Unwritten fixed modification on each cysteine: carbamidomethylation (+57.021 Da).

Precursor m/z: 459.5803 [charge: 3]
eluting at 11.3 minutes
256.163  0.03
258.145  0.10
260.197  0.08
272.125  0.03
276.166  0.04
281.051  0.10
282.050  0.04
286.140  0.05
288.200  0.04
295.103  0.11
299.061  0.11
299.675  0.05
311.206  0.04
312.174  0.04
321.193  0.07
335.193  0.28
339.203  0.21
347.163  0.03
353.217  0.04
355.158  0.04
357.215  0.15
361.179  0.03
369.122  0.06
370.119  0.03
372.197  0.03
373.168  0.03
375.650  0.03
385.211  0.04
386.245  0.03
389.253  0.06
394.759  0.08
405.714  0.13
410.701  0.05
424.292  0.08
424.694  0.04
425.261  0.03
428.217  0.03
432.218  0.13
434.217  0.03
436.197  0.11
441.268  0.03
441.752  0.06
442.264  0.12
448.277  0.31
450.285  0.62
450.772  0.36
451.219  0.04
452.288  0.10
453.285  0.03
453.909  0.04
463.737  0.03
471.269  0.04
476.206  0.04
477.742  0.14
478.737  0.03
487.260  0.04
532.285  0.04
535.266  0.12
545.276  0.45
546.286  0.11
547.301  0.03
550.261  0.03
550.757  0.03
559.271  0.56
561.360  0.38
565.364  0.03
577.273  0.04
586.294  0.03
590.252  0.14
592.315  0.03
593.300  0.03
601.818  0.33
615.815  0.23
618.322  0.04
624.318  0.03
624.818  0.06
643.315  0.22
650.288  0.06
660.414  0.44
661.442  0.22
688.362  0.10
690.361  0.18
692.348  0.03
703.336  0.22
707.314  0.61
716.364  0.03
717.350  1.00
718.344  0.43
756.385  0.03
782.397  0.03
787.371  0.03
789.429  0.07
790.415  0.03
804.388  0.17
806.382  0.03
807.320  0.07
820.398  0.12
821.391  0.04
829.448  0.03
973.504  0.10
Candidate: REVGRPDGSYIK (confidence 90%)
Modified residues: none | Formula: C59H97N19O19 | Matched intensity: 14% | Bonds covered: 5 of 11 | Neutral mass: 1375.719 Da | Order not shown by the fragments: R1-R5, P6-D7, G8-S9
What each peak is:
y2	260.197
b5(2+)	299.675
b7(2+)	405.714
precursor-NH3(3+)	453.909
b9(2+)	477.742
b10-NH3(2+)	550.757
b10(2+)	559.271
y11-H2O(2+)	601.818
b11(2+)	615.815
Further peaks fit a co-eluting peptide: EKVILSTK (2+), giving b2 258.145, y3 335.193, b3 357.215, y4 448.277, y5 561.360

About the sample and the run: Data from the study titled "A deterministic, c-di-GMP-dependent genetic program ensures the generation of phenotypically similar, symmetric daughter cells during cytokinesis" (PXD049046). The biological source of the sample is Myxococcus xanthus. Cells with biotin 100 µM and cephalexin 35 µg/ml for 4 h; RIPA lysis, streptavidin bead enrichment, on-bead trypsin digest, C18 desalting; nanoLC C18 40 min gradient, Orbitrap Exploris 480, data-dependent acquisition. The sample: material: cells; treatment: biotin 100 µM and cephalexin 35 µg/ml; time: 4 h; medium: 1% CTT liquid medium; extract: streptavidin enrichment of biotinylated proteins, on-bead tryptic digest. The digesting enzyme was trypsin. Note that the data were acquired on Orbitrap Exploris 480 with HCD fragmentation.